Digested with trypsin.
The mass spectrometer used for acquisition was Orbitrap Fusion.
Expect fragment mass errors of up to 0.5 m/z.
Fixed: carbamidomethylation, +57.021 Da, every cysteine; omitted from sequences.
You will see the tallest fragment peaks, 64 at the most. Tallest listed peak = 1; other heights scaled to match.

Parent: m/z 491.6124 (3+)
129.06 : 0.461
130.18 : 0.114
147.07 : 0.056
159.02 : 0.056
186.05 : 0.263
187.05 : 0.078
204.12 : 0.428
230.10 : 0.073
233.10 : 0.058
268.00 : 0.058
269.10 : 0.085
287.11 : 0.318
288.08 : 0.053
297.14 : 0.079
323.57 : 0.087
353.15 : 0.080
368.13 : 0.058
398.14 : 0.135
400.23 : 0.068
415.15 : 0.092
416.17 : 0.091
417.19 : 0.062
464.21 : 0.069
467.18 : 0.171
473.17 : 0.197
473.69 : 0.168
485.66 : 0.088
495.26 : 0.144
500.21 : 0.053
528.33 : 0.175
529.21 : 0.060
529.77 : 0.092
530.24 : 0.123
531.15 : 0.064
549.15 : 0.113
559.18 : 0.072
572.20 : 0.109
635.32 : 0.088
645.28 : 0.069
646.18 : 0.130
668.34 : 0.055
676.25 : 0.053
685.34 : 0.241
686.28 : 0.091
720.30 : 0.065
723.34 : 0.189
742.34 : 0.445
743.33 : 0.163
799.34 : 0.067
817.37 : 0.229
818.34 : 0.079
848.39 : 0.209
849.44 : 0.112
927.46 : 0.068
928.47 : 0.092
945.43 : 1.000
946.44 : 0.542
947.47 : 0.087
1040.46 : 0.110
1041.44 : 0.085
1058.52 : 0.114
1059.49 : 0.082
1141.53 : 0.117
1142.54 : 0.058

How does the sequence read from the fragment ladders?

Precursor m/z 491.6124 at 3+ works out to 1471.815 Da neutral mass.

y series, read from the C-terminus, starting from water plus a proton (19.018):
y1 147.07: +128.05 = K/Q
y2 204.12: +57.05 = G
y4 416.17: +212.05 = maybe D + P, or L/I + V; order not shown
y5 572.20: +156.03 = R
y6 685.34: +113.14 = L/I
y7 848.39: +163.05 = Y
y8 945.43: +97.04 = P
y9 1058.52: +113.09 = L/I
Subtracting the last y ion from MH+: 414.30 = a stretch of undetermined residues

Reading the b ions from the N-terminus, with a proton (1.007) as the start:
b2 230.10: +229.09 = maybe D + N, or K/Q + T; order not shown
b3 287.11: +57.01 = G
b4 415.15: +128.04 = K/Q
b5 528.33: +113.18 = L/I

From these steps alone: [229.09]G(K/Q)LPYLR[212.05]G(K/Q). I and L are not distinguished.

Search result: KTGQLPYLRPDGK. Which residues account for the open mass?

229.09: KT, 229.143 by calculation
212.05: PD, 212.080 by calculation
Its calculated mass is 1471.815 Da, and the precursor gives 1471.815.

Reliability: 0.99
Peak assignments: 147.07: y1 | 204.12: y2 | 416.17: y4 | 572.20: y5 | 685.34: y6 | 848.39: y7 | 945.43: y8 | 473.17: y8^2+ | 1058.52: y9 | 530.24: y9^2+ | 230.10: b2 | 287.11: b3 | 415.15: b4 | 528.33: b5 | 635.32: b11^2+ | 129.06: y1-H2O | 186.05: y2-H2O | 668.34: y6-NH3 | 927.46: y8-H2O | 928.47: y8-NH3 | 464.21: y8-H2O^2+ | 269.10: b3-H2O | 500.21: a5 | 398.14: b4-NH3 or y4-H2O | 485.66: precursor-H2O^3+ | 686.28: y6 isotope | 849.44: y7 isotope | 946.44: y8 isotope | 1059.49: y9 isotope